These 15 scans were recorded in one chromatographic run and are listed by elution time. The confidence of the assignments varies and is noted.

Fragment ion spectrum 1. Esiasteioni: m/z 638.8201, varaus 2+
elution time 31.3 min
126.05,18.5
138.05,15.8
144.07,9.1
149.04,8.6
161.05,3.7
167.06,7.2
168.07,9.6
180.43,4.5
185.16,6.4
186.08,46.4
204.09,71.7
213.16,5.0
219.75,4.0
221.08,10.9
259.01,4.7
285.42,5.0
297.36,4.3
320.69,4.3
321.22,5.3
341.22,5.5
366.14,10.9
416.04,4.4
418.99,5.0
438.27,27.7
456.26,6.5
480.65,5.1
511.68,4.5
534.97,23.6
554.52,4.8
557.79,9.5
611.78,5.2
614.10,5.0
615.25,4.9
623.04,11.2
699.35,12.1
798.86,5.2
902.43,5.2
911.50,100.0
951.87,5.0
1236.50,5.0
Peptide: VLC[+57.0215]T[+365.1322]PPPK
Confidence: highly likely, 90%
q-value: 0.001
Identified fragments: y3 = 341.22, y4 = 438.27, y6 = 699.35, b2 = 213.16, a2 = 185.16, HexNAc fragment oxonium = 138.05, HexNAc fragment oxonium = 144.07, HexNAc-2H2O oxonium = 168.07, HexNAc-H2O oxonium = 186.08, HexNAc oxonium = 204.09, HexHexNAc oxonium = 366.14, Y0++ = 456.26, Y1++ = 557.79, Y0 = 911.50

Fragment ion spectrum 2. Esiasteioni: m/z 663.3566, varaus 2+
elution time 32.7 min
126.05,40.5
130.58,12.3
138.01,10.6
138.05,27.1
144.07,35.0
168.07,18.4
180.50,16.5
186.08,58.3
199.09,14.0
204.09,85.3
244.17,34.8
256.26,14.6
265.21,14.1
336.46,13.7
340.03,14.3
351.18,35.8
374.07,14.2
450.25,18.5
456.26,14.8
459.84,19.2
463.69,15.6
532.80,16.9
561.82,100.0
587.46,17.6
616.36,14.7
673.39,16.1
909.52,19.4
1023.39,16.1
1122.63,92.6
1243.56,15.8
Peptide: VNHVTLSQPK and O-linked sugar of composition HexNAc1 (+203.079 Da), position not fixed by the fragments
Confidence: highly likely, 90%
Identified fragments: y2 = 244.17, y6 = 673.39, y8 = 909.52, b3 = 351.18, b4 = 450.25, HexNAc fragment oxonium = 138.05, HexNAc fragment oxonium = 144.07, HexNAc-2H2O oxonium = 168.07, HexNAc-H2O oxonium = 186.08, HexNAc oxonium = 204.09, Y0++ = 561.82, Y0 = 1122.63

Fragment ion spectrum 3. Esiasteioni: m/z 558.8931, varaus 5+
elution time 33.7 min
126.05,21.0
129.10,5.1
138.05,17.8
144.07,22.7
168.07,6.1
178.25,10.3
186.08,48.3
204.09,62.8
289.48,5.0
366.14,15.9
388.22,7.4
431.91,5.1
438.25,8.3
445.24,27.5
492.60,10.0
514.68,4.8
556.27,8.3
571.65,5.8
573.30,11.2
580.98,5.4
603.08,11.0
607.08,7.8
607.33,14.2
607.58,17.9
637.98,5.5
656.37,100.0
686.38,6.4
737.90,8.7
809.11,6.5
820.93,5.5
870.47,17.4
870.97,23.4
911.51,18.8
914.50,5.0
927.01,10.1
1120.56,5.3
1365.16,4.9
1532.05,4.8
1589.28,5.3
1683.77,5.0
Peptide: no confident match

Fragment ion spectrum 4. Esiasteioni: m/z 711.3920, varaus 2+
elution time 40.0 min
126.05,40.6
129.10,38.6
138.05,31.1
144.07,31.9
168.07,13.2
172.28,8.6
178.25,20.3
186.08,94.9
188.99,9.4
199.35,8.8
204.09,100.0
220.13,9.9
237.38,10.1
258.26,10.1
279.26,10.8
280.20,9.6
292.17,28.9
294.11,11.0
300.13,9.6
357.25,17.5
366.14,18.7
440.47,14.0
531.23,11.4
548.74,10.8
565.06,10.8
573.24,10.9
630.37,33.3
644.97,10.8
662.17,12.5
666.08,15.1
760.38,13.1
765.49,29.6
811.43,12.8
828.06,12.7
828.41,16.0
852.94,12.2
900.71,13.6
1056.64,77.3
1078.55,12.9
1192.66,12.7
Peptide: no reliable match

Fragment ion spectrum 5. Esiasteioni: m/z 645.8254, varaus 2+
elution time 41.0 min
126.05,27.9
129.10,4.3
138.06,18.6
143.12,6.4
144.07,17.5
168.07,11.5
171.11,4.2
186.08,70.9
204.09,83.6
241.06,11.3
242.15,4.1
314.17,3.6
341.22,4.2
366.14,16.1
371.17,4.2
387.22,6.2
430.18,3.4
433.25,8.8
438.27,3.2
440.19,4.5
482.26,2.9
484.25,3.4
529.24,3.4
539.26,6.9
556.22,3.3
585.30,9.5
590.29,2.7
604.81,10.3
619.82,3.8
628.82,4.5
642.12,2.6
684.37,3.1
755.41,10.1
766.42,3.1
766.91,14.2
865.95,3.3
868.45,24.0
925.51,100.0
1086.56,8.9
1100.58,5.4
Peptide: AVAVTLQSH, carrying O-linked sugar of composition HexNAc1Hex1 (+365.132 Da) at an undetermined site
Confidence: highly likely, 90%
Identified fragments: y3 = 371.17, y4 = 484.25, y5 = 585.30, y6 = 684.37, y7 = 755.41, b2 = 171.11, b3 = 242.15, b4 = 341.22, a2 = 143.12, HexNAc fragment oxonium = 138.06, HexNAc fragment oxonium = 144.07, HexNAc-2H2O oxonium = 168.07, HexNAc-H2O oxonium = 186.08, HexNAc oxonium = 204.09, HexHexNAc oxonium = 366.14, Y0 = 925.51

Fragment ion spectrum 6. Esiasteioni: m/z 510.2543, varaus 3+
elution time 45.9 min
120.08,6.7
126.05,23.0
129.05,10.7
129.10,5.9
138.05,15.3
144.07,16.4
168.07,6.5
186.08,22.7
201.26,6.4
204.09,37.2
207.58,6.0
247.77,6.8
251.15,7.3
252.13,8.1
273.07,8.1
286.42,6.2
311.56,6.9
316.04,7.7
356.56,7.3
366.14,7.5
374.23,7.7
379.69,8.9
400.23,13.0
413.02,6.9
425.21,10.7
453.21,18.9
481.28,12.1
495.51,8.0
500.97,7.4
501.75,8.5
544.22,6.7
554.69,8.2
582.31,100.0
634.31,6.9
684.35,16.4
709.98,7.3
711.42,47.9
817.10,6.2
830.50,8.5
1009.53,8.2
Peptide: not identified

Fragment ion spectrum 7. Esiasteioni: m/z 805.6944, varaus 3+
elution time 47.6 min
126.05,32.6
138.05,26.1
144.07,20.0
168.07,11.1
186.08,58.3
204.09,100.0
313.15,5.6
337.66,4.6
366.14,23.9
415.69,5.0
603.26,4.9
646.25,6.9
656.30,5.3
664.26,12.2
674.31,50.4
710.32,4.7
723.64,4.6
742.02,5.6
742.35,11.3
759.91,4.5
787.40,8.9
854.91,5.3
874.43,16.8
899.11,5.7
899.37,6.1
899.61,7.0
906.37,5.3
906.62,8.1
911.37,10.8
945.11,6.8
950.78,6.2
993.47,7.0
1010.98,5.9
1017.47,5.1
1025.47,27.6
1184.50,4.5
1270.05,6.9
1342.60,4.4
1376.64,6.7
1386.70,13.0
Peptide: not identified

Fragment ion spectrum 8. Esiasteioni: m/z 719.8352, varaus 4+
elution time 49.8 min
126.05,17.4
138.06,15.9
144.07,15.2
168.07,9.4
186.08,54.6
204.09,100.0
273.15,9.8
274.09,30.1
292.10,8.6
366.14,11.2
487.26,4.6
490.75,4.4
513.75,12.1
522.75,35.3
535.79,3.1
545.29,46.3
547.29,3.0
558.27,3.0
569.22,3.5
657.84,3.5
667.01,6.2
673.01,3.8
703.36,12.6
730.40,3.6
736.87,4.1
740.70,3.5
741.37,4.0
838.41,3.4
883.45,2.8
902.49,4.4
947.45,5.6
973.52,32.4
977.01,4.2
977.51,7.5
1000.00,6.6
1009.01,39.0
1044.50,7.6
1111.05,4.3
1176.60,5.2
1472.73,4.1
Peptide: unknown

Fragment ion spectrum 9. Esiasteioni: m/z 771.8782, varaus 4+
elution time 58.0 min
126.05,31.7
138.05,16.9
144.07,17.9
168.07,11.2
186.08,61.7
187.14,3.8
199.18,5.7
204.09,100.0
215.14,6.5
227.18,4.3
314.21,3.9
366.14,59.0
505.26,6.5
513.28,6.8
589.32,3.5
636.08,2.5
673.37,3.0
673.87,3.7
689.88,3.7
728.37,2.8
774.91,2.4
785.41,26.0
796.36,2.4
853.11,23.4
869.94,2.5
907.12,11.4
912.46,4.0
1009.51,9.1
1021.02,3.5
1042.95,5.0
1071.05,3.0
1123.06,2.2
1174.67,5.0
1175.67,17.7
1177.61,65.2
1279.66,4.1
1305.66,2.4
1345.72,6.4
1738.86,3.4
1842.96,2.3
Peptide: unidentified

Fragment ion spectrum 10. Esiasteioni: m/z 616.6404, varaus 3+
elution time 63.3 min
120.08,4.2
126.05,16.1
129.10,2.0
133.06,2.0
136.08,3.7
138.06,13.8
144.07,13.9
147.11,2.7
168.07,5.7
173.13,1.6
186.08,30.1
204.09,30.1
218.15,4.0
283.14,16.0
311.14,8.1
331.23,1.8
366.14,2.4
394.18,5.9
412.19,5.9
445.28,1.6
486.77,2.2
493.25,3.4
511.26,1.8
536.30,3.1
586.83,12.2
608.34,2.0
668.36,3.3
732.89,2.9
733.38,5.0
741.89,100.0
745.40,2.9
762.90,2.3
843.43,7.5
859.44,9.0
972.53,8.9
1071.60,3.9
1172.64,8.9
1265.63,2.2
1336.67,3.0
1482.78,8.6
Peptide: FYT[+365.1322]VINHYNLAK
Confidence: highly likely, 90%
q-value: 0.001
Identified fragments: y1 = 147.11, y2 = 218.15, y3 = 331.23, y4 = 445.28, y5 = 608.34, y6 = 745.40, y7 = 859.44, y8 = 972.53, y8++ = 486.77, y9 = 1071.60, y9++ = 536.30, y10 = 1172.64, y10++ = 586.83, y11++ = 668.36, b2 = 311.14, b3 = 412.19, b4 = 511.26, b10 = 1265.63, b11 = 1336.67, y1-H2O = 129.10, b3-H2O = 394.18, b4-H2O = 493.25, a2 = 283.14, HexNAc fragment oxonium = 138.06, HexNAc fragment oxonium = 144.07, HexNAc-2H2O oxonium = 168.07, HexNAc-H2O oxonium = 186.08, HexNAc oxonium = 204.09, HexHexNAc oxonium = 366.14, Y0++ = 741.89, Y1++ = 843.43, Y0 = 1482.78, immonium F = 120.08, immonium Y = 136.08

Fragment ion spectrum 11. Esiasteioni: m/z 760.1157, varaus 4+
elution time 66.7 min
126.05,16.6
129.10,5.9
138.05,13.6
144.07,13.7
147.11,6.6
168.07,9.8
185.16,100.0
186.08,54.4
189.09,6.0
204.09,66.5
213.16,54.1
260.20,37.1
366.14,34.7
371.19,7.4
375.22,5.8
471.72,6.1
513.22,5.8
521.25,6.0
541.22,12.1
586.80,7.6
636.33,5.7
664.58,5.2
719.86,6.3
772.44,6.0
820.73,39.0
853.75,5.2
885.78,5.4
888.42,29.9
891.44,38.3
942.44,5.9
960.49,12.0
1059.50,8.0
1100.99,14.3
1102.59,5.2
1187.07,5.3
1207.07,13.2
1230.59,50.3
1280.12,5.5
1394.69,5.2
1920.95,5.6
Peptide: LVSGMQHPGSAGGVYETTQHFIDIK with O-linked sugar of composition HexNAc1Hex1 (+365.132 Da) (unlocalised)
Confidence: highly likely, 90%
Identified fragments: y1 = 147.11, y2 = 260.20, y3 = 375.22, y6 = 772.44, y9 = 1102.59, y11 = 1394.69, y18++ = 960.49, y22++ = 1187.07, y23++ = 1230.59, y23+++ = 820.73, y24++ = 1280.12, y24+++ = 853.75, b2 = 213.16, b23++ = 1207.07, y1-H2O = 129.10, b19-NH3++ = 942.44, a2 = 185.16, HexNAc fragment oxonium = 138.05, HexNAc fragment oxonium = 144.07, HexNAc-2H2O oxonium = 168.07, HexNAc-H2O oxonium = 186.08, HexNAc oxonium = 204.09, HexHexNAc oxonium = 366.14, Y0+++ = 891.44

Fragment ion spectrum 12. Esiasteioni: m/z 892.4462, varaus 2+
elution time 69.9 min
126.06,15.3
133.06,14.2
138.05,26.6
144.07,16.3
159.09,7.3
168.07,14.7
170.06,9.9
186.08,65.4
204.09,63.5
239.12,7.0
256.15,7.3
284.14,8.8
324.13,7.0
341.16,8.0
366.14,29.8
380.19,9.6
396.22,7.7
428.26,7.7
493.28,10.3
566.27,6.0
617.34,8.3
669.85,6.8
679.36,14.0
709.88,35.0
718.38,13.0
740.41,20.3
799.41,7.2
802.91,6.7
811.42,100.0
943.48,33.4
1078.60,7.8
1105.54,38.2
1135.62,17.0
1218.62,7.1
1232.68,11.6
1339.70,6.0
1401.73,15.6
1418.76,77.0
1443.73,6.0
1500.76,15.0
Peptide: WPGPGALPGAS[+365.1322]PGVR
Confidence: highly likely, 90%
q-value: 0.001
Identified fragments: y4 = 428.26, y8 = 740.41, y12 = 1078.60, y13 = 1135.62, y14 = 1232.68, b2 = 284.14, b3 = 341.16, b6 = 566.27, b7 = 679.36, a2 = 256.15, HexNAc fragment oxonium = 138.05, HexNAc fragment oxonium = 144.07, HexNAc-2H2O oxonium = 168.07, HexNAc-H2O oxonium = 186.08, HexNAc oxonium = 204.09, HexHexNAc oxonium = 366.14, Y0++ = 709.88, Y1++ = 811.42, Y0 = 1418.76, internal PGPGA = 380.19, internal PGPGAL = 493.28, immonium W = 159.09

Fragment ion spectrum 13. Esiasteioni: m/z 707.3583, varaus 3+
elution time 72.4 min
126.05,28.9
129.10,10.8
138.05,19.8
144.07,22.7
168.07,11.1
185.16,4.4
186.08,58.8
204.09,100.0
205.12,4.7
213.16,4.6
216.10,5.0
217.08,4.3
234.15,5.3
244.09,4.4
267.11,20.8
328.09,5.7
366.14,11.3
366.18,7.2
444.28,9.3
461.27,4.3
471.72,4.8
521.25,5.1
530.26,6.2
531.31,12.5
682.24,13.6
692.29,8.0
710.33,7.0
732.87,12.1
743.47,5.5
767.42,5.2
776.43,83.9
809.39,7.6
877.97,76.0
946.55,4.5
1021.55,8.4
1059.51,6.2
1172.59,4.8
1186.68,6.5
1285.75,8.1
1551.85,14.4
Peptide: HEVTGWVLVSPLSK with O-linked sugar of composition HexNAc2Hex1 (+568.212 Da) (unlocalised)
Confidence: highly likely, 90%
Identified fragments: y2 = 234.15, y4 = 444.28, y5 = 531.31, y7 = 743.47, y11 = 1186.68, y12 = 1285.75, b2 = 267.11, b3 = 366.18, b6 = 710.33, b7 = 809.39, b9 = 1021.55, y1-H2O = 129.10, HexNAc fragment oxonium = 138.05, HexNAc fragment oxonium = 144.07, HexNAc-2H2O oxonium = 168.07, HexNAc-H2O oxonium = 186.08, HexNAc oxonium = 204.09, HexHexNAc oxonium = 366.14, Y0++ = 776.43, Y1++ = 877.97, Y0 = 1551.85, internal VL-CO = 185.16, internal VL = 213.16

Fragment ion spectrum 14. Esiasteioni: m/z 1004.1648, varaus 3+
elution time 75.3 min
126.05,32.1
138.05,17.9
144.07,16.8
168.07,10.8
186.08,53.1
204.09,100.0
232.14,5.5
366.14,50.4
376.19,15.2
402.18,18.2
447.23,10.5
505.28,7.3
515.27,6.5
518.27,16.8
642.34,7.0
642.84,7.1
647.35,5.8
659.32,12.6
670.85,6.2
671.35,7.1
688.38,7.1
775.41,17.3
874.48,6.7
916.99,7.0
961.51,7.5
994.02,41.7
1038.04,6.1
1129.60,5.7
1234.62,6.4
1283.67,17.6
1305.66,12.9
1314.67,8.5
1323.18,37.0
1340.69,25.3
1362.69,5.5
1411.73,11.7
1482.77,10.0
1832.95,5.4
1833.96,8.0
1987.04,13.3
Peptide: C[+57.0215]LQLGSPGPGPVAAGPGPASVSGLAAGSGR, carrying O-linked sugar of composition HexNAc1Hex1 (+365.132 Da) at an undetermined site
Confidence: highly likely, 90%
Identified fragments: y2 = 232.14, y4 = 376.19, y5 = 447.23, y6 = 518.27, y8 = 688.38, y9 = 775.41, y10 = 874.48, y11 = 961.51, y13 = 1129.60, y15 = 1283.67, y15++ = 642.34, y16 = 1340.69, y16++ = 670.85, y17 = 1411.73, y18 = 1482.77, y22 = 1832.95, y22++ = 916.99, y24 = 1987.04, y24++ = 994.02, b3 = 402.18, b4 = 515.27, b6 = 659.32, b13 = 1234.62, b14 = 1305.66, b15 = 1362.69, y8-NH3 = 671.35, HexNAc fragment oxonium = 138.05, HexNAc fragment oxonium = 144.07, HexNAc-2H2O oxonium = 168.07, HexNAc-H2O oxonium = 186.08, HexNAc oxonium = 204.09, HexHexNAc oxonium = 366.14, Y0++ = 1323.18, internal PGPGPV = 505.28, y15++ isotope = 642.84, y22 isotope = 1833.96

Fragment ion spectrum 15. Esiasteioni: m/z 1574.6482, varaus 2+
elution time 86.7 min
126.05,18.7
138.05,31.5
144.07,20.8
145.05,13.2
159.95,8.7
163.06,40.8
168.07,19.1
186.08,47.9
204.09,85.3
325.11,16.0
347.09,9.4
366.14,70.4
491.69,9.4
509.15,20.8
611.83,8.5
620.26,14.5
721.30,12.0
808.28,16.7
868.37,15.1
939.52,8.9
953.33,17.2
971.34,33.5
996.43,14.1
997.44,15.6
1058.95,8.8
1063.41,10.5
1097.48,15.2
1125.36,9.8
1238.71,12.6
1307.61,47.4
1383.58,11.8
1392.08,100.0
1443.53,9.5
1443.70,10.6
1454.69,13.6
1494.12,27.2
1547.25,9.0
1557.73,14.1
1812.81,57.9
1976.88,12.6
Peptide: no reliable match

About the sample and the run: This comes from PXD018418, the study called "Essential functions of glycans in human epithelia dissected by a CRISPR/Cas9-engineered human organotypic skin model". Material from Homo sapiens was analysed. Human N/TERT-1 keratinocytes, used to build CRISPR/Cas9-engineered organotypic skin tissues, were profiled for O-GalNAc glycoproteome. Digests were desialylated, enriched by Jacalin lectin weak affinity chromatography and fractionated at high pH before ETD/HCD analysis. Digestion enzyme: trypsin. Which instrument? Orbitrap Fusion Lumos.